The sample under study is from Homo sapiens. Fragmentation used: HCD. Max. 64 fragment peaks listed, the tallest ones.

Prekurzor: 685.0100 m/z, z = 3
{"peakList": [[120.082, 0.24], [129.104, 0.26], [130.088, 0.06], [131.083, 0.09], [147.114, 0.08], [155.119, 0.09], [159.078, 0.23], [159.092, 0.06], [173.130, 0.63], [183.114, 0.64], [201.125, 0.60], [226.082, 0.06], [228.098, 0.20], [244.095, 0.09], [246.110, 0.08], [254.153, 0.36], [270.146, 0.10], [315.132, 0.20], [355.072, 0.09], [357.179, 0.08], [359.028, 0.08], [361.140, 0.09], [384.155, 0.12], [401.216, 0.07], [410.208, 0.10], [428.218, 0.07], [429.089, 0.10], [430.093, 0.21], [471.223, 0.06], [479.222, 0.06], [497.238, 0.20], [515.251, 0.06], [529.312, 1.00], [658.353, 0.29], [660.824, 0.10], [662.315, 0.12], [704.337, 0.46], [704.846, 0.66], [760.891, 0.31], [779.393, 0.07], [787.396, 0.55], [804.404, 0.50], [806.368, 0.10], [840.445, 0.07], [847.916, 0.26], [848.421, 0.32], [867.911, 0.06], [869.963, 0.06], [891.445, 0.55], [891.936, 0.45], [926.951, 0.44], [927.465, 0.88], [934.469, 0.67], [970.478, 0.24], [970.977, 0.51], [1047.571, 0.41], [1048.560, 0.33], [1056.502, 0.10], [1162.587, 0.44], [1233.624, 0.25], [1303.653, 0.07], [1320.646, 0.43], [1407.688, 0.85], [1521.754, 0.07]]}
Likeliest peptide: LSASSSISSADLFEEPRKQ[Deamidated]
Match probability: 0.90
Competing matches: none in contention
PTMs: deamidation on Q19 | Calculated monoisotopic mass: 2052.0011 Da | Matched intensity: 69% | Bond coverage: 14 of 18 | Protein match: ADP-ribosylation factor GTPase-activating protein 3 (ARFGAP3, Q9NP61) | Residues: 450-468 | Precursor neutral mass: 2052.008 Da | Residues whose order the peaks leave open: A3-S4, P16-Q19
Explained peaks:
- y4, 529.312
- y5, 658.353
- y6, 787.396
- y7, 934.469
- y8, 1047.571
- y9, 1162.587
- y10, 1233.624
- y11, 1320.646
- y11++, 660.824
- y12, 1407.688
- y12++, 704.337
- y13++, 760.891
- y14++, 804.404
- y15++, 847.916
- y17++, 926.951
- y18++, 970.478
- b2, 201.125
- b10, 891.445
- b2-H2O, 183.114
- b3-H2O, 254.153
- b5-H2O, 428.218
- b6-H2O, 515.251
- a2, 173.130
- int. SA-CO, 131.083
- int. SA, 159.078
- int. SAS-H2O, 228.098
- int. SAS, 246.110
- int. SSAD, 361.140
- imm. F, 120.082
- y15++ isotope, 848.421
- y18++ isotope, 970.977